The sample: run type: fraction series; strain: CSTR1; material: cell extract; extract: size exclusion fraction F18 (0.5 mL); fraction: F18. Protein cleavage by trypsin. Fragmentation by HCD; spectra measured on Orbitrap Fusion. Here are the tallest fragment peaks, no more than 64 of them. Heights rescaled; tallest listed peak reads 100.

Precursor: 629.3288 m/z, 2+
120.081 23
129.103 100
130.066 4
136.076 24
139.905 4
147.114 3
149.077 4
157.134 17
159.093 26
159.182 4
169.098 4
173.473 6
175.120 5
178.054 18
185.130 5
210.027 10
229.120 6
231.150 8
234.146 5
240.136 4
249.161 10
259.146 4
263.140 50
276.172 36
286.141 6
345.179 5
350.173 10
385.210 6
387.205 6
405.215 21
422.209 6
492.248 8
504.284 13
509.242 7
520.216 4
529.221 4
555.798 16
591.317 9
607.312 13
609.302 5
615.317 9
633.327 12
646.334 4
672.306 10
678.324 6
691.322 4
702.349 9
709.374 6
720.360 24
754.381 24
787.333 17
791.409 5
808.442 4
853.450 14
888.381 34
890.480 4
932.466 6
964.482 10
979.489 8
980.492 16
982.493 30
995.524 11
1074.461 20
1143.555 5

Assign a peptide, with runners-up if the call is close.
  FKEVFKESPF 99%

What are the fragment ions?
mz,ion
120.081,imm(F)
259.146,b2-NH3
263.140,y2
276.172,b2
345.179,int. KES
350.173,y3
387.205,b3-H2O
405.215,b3
492.248,int. FKES
504.284,b4
555.798,y9++
607.312,y5
754.381,y6
853.450,y7
890.480,b7-H2O
964.482,y8-H2O
982.493,y8
995.524,b8
Apparently also in the isolation window: ALWTDYSGMSK/2 at m/z 629.79, with y1 147.114, b2 185.130, y2 234.146, y4 422.209, y5 509.242, y6 672.306, y7 787.333, y8 888.381, y9 1074.461